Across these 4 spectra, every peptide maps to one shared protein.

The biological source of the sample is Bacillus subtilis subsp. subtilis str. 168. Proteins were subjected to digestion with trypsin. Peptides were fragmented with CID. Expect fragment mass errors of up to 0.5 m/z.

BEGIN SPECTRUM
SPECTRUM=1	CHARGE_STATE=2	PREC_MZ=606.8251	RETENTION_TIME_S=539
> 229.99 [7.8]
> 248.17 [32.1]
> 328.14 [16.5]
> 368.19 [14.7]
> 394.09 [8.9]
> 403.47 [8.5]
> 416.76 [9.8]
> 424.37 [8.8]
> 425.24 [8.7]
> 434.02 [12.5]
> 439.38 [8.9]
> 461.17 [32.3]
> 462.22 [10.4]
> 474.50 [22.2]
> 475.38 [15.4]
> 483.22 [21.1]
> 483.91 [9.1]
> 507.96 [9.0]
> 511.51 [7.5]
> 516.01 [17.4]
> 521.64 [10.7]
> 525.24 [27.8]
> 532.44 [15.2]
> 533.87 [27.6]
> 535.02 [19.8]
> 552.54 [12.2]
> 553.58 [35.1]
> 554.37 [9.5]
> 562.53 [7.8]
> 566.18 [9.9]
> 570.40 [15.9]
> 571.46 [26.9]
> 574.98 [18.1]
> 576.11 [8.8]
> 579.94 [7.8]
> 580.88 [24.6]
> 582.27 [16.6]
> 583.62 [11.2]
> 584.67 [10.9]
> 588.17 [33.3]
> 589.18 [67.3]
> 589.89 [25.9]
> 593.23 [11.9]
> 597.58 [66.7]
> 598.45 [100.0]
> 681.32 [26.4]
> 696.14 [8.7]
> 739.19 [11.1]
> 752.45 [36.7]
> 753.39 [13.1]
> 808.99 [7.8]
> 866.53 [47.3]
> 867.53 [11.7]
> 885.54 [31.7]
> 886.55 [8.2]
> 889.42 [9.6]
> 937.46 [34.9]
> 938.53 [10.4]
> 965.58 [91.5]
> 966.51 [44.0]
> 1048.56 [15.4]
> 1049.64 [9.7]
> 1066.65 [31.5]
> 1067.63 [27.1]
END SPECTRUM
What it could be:
- GNRGPQAANVTK: confident, 99%
Ion assignments:
mz,ion
248.17,y2 +TK
461.17,y4 +NV
532.44,y5 +A
885.54,y9
328.14,b3 +GNR
681.32,b7
752.45,b8 +A
866.53,b9 +N
965.58,b10 +V
1066.65,b11 +T
368.19,b4-NH3
1048.56,b11-H2O
597.58,parent-H2O++
462.22,y4 13C
753.39,b8 13C
886.55,y9 13C
966.51,b10 13C
1049.64,b11-H2O 13C
1067.63,b11 13C

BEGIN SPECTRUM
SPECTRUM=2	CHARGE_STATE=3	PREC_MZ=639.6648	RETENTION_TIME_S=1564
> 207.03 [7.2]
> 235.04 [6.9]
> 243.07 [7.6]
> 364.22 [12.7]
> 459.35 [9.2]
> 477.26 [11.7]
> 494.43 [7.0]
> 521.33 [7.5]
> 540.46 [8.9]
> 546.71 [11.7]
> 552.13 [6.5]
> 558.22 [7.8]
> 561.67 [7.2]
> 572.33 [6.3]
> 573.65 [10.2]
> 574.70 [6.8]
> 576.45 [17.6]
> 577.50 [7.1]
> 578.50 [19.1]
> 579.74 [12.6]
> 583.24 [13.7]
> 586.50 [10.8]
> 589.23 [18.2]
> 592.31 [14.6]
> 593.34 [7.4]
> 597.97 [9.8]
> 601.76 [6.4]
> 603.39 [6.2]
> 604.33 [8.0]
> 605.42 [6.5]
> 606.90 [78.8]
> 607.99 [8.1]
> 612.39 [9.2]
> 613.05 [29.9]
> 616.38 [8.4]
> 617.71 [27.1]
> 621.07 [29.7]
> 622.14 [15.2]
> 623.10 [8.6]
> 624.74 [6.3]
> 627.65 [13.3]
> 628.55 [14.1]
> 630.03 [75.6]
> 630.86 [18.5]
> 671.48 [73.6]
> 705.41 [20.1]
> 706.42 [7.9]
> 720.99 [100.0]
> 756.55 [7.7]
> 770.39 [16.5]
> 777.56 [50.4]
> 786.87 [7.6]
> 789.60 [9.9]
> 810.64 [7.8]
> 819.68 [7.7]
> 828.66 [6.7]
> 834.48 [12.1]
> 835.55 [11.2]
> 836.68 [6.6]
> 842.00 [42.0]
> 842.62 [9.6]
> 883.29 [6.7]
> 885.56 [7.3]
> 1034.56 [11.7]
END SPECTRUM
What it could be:
- SFEIVEGNRGPQAANVTK: confident, 99%
Ion assignments:
mz,ion
603.39,y6
828.66,y8 +PQ
885.56,y9 +G
521.33,y10++ +R
578.50,y11++ +N
606.90,y12++ +G
671.48,y13++ +E
720.99,y14++ +V
777.56,y15++ +I
842.00,y16++ +E
235.04,b2 +SF
364.22,b3 +E
477.26,b4 +I
576.45,b5 +V
705.41,b6 +E
810.64,y8-H2O
597.97,y12-H2O++
459.35,b4-H2O
207.03,a2
577.50,b5 13C
706.42,b6 13C

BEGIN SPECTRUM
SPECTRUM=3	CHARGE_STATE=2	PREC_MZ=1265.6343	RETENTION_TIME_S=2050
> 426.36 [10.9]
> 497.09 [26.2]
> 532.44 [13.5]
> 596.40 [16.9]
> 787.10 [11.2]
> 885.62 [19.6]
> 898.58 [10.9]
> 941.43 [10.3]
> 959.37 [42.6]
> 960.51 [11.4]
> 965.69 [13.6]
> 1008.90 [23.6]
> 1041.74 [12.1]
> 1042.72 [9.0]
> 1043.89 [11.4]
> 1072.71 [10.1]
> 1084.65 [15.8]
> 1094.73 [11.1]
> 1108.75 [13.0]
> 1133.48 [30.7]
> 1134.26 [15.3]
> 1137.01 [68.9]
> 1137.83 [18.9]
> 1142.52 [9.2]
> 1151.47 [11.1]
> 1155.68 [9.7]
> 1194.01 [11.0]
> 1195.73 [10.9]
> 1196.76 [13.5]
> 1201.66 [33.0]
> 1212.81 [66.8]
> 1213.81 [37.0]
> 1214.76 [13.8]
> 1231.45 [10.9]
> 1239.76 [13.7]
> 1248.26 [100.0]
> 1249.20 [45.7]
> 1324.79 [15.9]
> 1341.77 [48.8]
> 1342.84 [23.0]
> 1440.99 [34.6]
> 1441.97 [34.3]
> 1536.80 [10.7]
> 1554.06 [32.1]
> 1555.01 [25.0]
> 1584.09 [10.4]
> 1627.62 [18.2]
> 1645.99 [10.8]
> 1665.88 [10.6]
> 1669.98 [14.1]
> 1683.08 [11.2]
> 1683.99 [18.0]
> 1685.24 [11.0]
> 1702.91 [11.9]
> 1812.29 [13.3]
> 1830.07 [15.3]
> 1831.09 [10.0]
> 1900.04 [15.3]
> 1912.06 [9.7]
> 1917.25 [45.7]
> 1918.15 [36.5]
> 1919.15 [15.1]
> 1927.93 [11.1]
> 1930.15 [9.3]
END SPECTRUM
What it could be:
- EEGQAVSFEIVEGNRGPQAANVTK: confident, 99%
Ion assignments:
mz,ion
532.44,y5
885.62,y9
1041.74,y10 +R
1155.68,y11 +N
1212.81,y12 +G
1341.77,y13 +E
1440.99,y14 +V
1554.06,y15 +I
1683.08,y16 +E
1830.07,y17 +F
1917.25,y18 +S
959.37,y18++
1008.90,y19++ +V
1137.01,y22++ +GQA
1645.99,b15
1702.91,b16 +G
1927.93,b18 +PQ
1142.52,b22++
1195.73,y12-NH3
1324.79,y13-NH3
426.36,b4-H2O
596.40,b6-H2O
1072.71,b10-H2O
1900.04,y18-NH3 or a18
1042.72,y10 13C
1213.81,y12 13C
1342.84,y13 13C
1441.97,y14 13C
1555.01,y15 13C
1831.09,y17 13C
1918.15,y18 13C

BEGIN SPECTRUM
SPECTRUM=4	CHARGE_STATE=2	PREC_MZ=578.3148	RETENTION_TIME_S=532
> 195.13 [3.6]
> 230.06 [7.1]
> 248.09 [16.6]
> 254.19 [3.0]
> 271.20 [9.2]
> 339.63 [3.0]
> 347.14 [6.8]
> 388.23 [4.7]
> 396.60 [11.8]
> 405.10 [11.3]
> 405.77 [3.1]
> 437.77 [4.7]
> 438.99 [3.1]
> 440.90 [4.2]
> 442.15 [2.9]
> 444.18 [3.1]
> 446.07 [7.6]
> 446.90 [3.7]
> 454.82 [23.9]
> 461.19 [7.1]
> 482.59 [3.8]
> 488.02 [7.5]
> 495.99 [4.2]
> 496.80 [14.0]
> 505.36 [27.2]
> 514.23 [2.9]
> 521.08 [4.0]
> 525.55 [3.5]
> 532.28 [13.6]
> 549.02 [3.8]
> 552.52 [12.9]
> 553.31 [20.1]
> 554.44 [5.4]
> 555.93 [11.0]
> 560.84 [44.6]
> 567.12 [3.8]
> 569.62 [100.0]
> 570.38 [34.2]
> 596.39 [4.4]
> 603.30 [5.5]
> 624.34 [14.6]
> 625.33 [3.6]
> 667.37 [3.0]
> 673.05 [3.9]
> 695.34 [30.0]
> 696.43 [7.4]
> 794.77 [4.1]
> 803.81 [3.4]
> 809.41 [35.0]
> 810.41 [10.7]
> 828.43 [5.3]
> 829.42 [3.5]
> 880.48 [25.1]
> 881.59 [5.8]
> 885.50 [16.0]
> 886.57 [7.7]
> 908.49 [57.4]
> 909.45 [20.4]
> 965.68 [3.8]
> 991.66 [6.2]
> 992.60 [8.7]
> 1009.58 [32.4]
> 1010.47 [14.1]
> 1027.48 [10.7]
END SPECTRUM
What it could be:
- NRGPQAANVTK: confident, 99%
Ion assignments:
mz,ion
248.09,y2 +TK
347.14,y3 +V
461.19,y4 +N
532.28,y5 +A
603.30,y6 +A
828.43,y8 +PQ
885.50,y9 +G
271.20,b2 +NR
553.31,b5 +GPQ
624.34,b6 +A
695.34,b7 +A
809.41,b8 +N
908.49,b9 +V
454.82,b9++
1009.58,b10 +T
505.36,b10++
444.18,y4-NH3
514.23,y5-H2O
254.19,b2-NH3
991.66,b10-H2O
992.60,b10-NH3
596.39,a6
667.37,a7
880.48,a9
569.62,parent-H2O++
554.44,b5 13C
625.33,b6 13C
696.43,b7 13C
810.41,b8 13C
829.42,y8 13C
886.57,y9 13C
909.45,b9 13C
1010.47,b10 13C

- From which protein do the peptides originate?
  Cold shock protein CspB (cspB, P32081).

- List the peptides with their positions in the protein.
  EEGQAVSFEIVEGNRGPQAANVTK (42-65), SFEIVEGNRGPQAANVTK (48-65), GNRGPQAANVTK (54-65), NRGPQAANVTK (55-65).

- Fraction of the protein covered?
  covered=24; length=67 residues; coverage=36%